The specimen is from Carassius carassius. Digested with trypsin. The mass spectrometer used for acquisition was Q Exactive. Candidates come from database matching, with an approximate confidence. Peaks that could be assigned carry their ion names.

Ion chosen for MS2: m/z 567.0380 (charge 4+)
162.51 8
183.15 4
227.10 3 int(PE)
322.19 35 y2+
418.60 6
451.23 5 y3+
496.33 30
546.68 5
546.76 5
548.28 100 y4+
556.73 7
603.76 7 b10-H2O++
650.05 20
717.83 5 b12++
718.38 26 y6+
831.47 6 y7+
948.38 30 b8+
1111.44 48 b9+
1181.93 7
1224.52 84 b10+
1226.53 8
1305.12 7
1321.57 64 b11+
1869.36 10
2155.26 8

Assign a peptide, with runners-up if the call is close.
1. DDHSLNHEYLPILGLPEFR (0.99)

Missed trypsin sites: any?
No missed cleavages.

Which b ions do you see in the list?
b8, b9, b10, b11 and b12.